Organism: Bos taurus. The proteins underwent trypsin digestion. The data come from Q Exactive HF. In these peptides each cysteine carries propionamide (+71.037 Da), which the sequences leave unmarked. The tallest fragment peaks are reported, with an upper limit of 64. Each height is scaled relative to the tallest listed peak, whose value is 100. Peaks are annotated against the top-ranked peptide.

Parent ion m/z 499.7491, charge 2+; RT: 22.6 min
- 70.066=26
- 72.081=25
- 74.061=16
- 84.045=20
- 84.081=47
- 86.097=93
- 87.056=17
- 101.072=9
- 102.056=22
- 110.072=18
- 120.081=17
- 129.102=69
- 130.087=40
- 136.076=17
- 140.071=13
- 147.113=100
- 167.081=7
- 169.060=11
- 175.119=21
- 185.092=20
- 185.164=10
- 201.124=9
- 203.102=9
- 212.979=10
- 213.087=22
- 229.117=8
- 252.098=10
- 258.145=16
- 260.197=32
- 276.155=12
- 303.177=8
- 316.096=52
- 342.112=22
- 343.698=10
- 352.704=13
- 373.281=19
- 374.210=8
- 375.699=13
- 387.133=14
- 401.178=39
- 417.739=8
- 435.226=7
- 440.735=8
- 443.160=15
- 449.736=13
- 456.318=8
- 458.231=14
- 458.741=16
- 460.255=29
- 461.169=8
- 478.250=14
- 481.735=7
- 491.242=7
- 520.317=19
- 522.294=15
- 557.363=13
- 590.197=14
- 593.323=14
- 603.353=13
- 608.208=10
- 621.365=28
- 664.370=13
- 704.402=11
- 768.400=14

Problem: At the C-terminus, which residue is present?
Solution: Lysine, written K.

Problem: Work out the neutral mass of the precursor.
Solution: The expression (m/z − 1.00728) × 2 evaluates to 997.484 Da.

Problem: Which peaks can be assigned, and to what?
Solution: 147.113 (y1), 260.197 (y2), 373.281 (y3), 520.317 (y4), 621.365 (y5), 768.400 (y6), 435.226 (y7++), 129.102 (y1-H2O), 130.087 (y1-NH3), 456.318 (y4-CH4SO), 557.363 (y5-CH4SO), 603.353 (y5-H2O), 704.402 (y6-CH4SO), 375.699 (y6-H2O++), 213.087 (b2-H2O), 461.169 (b4-H2O), 608.208 (b5-H2O), 102.056 (a1), 203.102 (a2), 374.210 (M(ox)IL internal), 74.061 (imm T), 84.045 (imm E-H2O), 84.081 (imm K-NH3), 86.097 (imm L/I)

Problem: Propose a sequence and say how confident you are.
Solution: ETM(ox)TM(ox)ILK, probability 0.99

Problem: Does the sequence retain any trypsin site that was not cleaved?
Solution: No missed cleavages.

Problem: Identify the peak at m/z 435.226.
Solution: The identity of the m/z 435.226 peak is y7++: the last 7 residues (TMTMILK), charge 2+.

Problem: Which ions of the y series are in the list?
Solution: y1, y2, y3, y4, y5, y6 and y7.

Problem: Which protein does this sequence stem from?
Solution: Ribosomal protein S6 kinase (RPS6KA3, A0A3Q1LHD8), residues 289 to 296.